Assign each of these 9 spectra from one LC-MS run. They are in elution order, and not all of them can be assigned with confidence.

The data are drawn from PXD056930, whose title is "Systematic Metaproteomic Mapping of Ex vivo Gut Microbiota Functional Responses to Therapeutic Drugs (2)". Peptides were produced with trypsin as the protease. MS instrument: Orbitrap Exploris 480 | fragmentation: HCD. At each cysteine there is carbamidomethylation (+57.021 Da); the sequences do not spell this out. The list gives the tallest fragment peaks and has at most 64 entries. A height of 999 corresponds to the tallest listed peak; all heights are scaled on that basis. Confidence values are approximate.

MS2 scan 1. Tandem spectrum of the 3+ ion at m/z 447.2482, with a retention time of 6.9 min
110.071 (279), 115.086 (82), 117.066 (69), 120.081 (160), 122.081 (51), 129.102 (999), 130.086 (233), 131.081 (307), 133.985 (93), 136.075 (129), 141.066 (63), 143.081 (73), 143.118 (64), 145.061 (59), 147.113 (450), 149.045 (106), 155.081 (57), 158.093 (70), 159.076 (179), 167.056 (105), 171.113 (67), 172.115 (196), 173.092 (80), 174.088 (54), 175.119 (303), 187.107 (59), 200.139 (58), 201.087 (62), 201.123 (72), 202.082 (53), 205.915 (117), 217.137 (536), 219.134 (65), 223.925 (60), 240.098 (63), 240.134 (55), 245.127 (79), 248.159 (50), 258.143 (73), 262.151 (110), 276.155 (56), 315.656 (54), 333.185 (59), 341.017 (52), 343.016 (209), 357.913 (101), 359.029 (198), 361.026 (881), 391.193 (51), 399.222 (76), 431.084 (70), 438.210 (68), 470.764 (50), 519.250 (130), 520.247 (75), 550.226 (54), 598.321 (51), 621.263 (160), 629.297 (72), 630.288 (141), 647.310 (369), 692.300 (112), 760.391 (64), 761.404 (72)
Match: SAAAVHKTNEALK - low
Fragment annotation: y1 at 147.11, y8++ at 470.76, b2 at 159.08, b7++ at 333.19, y1-H2O at 129.10, y1-NH3 at 130.09, b2-H2O at 141.07, a2 at 131.08, imm(H) at 110.07

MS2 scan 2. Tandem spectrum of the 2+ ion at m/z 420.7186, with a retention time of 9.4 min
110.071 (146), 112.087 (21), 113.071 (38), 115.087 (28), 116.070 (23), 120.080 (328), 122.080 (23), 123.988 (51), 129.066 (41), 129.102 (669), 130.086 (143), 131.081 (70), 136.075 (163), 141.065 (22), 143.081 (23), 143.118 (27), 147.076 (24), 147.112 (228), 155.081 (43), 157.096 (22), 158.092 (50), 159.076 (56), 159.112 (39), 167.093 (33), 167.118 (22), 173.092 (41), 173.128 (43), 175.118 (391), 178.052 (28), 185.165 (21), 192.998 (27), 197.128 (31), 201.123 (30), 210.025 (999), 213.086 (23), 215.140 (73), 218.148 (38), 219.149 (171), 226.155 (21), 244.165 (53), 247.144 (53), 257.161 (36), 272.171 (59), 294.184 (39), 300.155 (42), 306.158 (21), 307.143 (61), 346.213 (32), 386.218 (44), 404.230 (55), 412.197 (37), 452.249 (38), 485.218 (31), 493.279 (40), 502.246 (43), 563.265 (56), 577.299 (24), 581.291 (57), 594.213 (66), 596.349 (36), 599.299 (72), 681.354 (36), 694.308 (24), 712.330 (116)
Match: KMEGTFK - fairly high
Chemical formula: C37H61N9O11S | Matched intensity: 30%
Fragment annotation: y1 at 147.11, y2 at 294.18, y4 at 452.25, y5 at 581.29, y6 at 712.33, y1-H2O at 129.10, y1-NH3 at 130.09, imm(F) at 120.08

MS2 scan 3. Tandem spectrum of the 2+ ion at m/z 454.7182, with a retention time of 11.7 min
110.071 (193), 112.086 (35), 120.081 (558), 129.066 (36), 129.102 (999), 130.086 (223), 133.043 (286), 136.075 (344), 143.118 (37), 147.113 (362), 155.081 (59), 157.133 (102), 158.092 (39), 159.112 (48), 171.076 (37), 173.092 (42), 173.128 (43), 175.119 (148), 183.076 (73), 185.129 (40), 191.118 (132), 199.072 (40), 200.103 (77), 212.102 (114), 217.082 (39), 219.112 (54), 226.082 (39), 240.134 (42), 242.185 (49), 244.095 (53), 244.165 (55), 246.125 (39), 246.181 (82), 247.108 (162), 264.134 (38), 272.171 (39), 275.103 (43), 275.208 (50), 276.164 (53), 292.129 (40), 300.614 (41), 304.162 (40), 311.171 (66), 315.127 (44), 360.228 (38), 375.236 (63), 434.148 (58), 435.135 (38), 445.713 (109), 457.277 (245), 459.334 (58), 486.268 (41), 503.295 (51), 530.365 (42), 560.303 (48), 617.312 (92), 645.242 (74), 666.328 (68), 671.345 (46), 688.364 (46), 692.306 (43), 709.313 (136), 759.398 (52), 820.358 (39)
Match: QYCPNVK - fairly high
Chemical formula: C39H61N11O12S | Matched intensity: 48%
Fragment annotation: y1 at 147.11, y2 at 246.18, y3 at 360.23, y4 at 457.28, y5 at 617.31, b2 at 292.13, y1-H2O at 129.10, y1-NH3 at 130.09, b2-NH3 at 275.10, b3-H2O at 434.15, b3-NH3 at 435.14, b5-H2O at 645.24, a2 at 264.13, prec-H2O++ at 445.71, internal PNV at 311.17, imm(C(cam)) at 133.04, imm(Y) at 136.08

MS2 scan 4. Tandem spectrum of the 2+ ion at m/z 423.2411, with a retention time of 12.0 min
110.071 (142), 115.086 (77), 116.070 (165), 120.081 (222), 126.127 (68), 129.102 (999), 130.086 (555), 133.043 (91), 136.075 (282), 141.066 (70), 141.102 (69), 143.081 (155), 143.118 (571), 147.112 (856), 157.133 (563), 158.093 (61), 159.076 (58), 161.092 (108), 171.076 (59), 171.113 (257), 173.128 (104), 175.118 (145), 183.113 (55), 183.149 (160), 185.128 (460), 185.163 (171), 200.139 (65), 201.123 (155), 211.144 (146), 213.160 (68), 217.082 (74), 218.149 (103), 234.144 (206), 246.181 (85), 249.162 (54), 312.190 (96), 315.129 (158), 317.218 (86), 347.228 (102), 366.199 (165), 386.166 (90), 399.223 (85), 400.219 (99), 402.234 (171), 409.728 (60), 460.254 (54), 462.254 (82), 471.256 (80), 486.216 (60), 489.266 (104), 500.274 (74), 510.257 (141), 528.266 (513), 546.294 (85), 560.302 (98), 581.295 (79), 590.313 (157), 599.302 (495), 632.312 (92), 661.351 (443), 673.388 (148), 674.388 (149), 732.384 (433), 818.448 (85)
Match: IAAGADISK - high
Chemical formula: C36H64N10O13 | Matched intensity: 42%
Fragment annotation: y1 at 147.11, y2 at 234.14, y3 at 347.23, y4 at 462.25, y6 at 590.31, y7 at 661.35, y8 at 732.38, b2 at 185.13, y1-H2O at 129.10, y1-NH3 at 130.09, a2 at 157.13, internal AGAD at 315.13

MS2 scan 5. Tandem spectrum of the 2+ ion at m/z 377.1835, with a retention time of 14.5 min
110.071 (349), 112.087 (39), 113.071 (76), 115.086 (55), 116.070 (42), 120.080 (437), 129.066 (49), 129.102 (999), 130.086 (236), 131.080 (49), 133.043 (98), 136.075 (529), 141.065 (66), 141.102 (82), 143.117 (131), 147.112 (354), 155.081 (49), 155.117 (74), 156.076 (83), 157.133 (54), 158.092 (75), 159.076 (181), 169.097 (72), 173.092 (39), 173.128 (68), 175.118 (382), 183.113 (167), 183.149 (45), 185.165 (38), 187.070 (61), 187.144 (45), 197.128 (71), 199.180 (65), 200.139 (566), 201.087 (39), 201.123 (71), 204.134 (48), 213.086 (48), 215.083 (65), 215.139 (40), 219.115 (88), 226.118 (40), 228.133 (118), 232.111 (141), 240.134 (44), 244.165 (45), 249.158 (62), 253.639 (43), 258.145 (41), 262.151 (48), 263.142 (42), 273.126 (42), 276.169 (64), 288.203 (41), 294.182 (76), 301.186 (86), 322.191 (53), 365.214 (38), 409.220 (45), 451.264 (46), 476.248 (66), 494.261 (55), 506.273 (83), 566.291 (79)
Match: unknown

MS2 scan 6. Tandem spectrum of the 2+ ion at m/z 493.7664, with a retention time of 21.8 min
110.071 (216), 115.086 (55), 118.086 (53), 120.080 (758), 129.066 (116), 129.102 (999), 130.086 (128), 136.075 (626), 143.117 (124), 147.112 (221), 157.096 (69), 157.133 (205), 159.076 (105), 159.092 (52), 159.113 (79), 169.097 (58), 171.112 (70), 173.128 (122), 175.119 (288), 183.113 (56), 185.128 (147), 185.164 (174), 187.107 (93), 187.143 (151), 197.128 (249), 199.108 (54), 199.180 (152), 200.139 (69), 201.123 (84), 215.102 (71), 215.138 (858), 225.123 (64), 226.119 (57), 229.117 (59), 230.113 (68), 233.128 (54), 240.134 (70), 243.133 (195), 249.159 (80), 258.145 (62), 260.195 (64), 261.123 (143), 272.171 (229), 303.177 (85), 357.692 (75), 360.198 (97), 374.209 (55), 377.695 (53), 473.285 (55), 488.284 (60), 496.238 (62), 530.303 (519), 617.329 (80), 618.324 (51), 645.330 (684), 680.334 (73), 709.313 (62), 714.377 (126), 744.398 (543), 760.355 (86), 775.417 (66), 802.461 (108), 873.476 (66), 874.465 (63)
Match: EIVDGLNAR - fairly high
Chemical formula: C41H71N13O15 | Matched intensity: 31%
Fragment annotation: y1 at 175.12, y3 at 360.20, y4 at 473.29, y5 at 530.30, y6 at 645.33, y7 at 744.40, b2 at 243.13, b2-H2O at 225.12, b5-H2O at 496.24, a2 at 215.14

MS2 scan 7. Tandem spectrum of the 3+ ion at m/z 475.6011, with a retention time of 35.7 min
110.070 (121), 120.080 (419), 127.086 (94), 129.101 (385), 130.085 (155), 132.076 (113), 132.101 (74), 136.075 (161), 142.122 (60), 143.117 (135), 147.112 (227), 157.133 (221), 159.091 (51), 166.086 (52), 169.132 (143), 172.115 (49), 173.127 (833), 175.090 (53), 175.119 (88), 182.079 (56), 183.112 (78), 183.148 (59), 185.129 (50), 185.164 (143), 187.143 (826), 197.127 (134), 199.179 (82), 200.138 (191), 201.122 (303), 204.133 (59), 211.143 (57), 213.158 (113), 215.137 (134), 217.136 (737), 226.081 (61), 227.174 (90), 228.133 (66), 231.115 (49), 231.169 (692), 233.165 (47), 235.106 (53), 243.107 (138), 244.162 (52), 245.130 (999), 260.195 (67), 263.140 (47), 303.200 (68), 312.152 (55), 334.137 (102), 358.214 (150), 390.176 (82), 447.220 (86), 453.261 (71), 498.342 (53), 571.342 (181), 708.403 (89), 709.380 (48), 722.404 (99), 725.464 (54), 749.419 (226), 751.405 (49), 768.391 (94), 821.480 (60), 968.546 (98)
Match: TINQFIHPDVLK - high
Chemical formula: C66H105N17O18 | Matched intensity: 29%
Fragment annotation: y1 at 147.11, y2 at 260.20, y5 at 571.34, y6 at 708.40, y7 at 821.48, y8 at 968.55, b2 at 215.14, y1-H2O at 129.10, y1-NH3 at 130.09, b2-H2O at 197.13, b3-NH3 at 312.15, a2 at 187.14, internal NQF at 390.18, imm(H) at 110.07, imm(F) at 120.08

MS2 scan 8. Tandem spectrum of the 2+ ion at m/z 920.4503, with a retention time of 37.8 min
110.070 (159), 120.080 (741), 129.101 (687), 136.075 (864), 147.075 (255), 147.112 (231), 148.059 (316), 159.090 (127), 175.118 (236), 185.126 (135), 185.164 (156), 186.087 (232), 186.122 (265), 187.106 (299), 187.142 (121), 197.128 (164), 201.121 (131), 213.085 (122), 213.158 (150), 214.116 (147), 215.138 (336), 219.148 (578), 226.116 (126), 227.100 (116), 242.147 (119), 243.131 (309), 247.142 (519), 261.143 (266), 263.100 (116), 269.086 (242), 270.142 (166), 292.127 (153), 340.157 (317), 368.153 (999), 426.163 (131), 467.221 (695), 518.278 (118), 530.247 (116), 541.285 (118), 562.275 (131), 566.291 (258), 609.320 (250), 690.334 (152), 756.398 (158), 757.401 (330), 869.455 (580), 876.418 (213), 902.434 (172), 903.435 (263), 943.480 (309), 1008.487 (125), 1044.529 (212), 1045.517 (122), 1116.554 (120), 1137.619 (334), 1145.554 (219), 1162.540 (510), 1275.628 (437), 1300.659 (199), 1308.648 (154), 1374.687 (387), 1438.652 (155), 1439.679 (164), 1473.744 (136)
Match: VFYDCTGKPPATIELE - low
Fragment annotation: y1 at 148.06, y2 at 261.14, y8 at 869.46, b2 at 247.14, y2-H2O at 243.13, y11-H2O at 1137.62, a2 at 219.15, internal FYD at 426.16, internal PPATIE at 609.32, imm(F) at 120.08, imm(Y) at 136.08

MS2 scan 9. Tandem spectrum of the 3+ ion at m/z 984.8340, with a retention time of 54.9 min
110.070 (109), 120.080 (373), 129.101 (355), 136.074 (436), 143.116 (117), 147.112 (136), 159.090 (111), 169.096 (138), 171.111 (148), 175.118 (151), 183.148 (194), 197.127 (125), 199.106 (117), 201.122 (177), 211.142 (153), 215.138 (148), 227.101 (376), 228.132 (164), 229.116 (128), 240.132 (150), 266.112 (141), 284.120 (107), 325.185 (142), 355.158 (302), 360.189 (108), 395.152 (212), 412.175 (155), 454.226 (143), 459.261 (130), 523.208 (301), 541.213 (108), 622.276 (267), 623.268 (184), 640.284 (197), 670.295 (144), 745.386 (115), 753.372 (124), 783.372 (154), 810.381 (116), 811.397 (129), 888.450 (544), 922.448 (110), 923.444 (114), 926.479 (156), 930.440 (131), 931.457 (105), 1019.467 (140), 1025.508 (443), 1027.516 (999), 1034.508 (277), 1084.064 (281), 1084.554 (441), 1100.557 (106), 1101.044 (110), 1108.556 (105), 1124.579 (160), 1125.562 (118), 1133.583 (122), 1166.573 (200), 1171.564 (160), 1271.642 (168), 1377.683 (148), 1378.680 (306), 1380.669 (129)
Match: no peptide assigned